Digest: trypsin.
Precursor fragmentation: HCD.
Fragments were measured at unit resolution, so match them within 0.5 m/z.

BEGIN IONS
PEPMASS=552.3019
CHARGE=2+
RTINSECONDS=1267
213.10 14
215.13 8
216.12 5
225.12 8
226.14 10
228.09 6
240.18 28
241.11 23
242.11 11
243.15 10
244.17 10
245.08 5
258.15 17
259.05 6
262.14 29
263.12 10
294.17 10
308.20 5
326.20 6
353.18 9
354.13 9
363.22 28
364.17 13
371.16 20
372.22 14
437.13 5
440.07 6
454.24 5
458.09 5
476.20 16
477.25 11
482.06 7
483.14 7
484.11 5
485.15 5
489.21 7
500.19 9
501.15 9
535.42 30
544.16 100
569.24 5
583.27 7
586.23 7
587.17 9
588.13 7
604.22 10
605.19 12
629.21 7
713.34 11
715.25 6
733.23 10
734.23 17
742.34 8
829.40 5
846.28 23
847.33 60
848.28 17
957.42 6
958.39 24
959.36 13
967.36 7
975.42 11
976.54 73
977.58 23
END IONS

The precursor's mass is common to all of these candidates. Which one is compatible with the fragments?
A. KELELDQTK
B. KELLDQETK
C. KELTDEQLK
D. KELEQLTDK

Best fit: D

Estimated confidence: 99%
Labelled peaks: 240.18 (b2-H2O); 258.15 (b2); 262.14 (y2); 353.18 (b3-H2O); 354.13 (b3-NH3); 363.22 (y3); 371.16 (b3); 458.09 (y4-H2O); 476.20 (y4); 482.06 (b4-H2O); 500.19 (b4); 544.16 (prec-NH3²⁺); 586.23 (y5-H2O); 587.17 (y5-NH3); 604.22 (y5); 715.25 (y6-H2O); 733.23 (y6); 829.40 (y7-NH3); 846.28 (y7); 958.39 (y8-NH3); 959.36 (y8-NH3 iso1); 975.42 (y8)